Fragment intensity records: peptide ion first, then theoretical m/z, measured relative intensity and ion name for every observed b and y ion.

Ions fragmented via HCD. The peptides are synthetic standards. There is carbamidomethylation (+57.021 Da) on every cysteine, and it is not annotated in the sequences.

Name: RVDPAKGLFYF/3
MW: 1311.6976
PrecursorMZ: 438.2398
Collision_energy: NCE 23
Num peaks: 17
166.09 100 y1
256.18 2 b2
329.15 14 y2
334.20 1 b6²⁺
362.71 2 b7²⁺
371.20 30 b3
419.25 9 b8²⁺
468.26 3 b4
471.76 2 y8²⁺
492.78 61 b9²⁺
539.29 22 b5
574.32 58 b10²⁺
667.39 13 b6
724.41 2 b7
774.42 2 y6
837.49 2 b8
984.56 1 b9

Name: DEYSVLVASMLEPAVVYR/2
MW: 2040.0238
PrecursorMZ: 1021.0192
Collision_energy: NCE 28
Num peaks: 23
175.12 7 y1
245.08 15 b2
338.18 13 y2
408.14 14 b3
437.25 26 y3
495.17 12 b4
536.32 4 y4
594.24 19 b5
704.41 100 y6
707.32 39 b6
806.39 26 b7
833.45 64 y7
877.43 17 b8
946.54 69 y8
964.46 9 b9
1077.58 39 y9
1095.50 2 b10
1164.61 70 y10
1208.59 3 b11
1235.65 89 y11
1334.71 34 y12
1337.63 1 b12
1447.80 14 y13

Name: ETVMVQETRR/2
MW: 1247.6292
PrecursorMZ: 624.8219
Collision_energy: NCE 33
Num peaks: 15
175.12 100 y1
231.10 47 b2
330.17 37 b3
394.72 13 y6²⁺
432.27 20 y3
460.24 32 y7²⁺
461.21 21 b4
509.78 28 y8²⁺
560.30 57 y9²⁺
561.31 17 y4
689.37 17 y5
788.44 35 y6
919.48 31 y7
1018.55 17 y8
1074.52 37 b9

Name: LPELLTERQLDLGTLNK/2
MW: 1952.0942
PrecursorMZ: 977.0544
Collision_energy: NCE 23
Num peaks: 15
261.16 29 y2
374.24 10 y3
532.31 26 y5
645.39 98 y6
760.42 14 y7
807.46 25 y14²⁺
871.99 13 y15²⁺
904.00 18 b16²⁺
952.55 10 b8
1157.66 14 y10
1193.69 21 b10
1308.72 100 b11
1421.80 20 b12
1579.87 15 b14
1692.95 25 b15